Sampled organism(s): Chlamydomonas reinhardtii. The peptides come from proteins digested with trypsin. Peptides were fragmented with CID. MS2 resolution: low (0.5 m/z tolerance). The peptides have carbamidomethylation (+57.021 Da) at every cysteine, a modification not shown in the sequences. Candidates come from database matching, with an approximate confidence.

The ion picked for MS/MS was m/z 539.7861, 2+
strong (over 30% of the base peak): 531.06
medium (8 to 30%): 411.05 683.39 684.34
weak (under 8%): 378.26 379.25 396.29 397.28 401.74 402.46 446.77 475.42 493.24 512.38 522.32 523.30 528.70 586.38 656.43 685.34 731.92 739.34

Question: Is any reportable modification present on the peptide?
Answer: No.

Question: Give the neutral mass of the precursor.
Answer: Mass (neutral) 1077.558 Da, computed as (m/z − 1.00728) × 2.

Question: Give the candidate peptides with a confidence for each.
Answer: EEHPGQLLR - 99%

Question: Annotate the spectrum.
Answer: {"531.06": "precursor-H2O++", "683.39": "y6", "411.05": "y7++", "684.34": "y6 13C", "522.32": "a5", "396.29": "b3", "378.26": "b3-H2O", "379.25": "b3-H2O 13C", "397.28": "b3 13C"}

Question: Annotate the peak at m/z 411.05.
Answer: What appears at m/z 411.05 is y7++, namely the last 7 residues (HPGQLLR), charge 2+.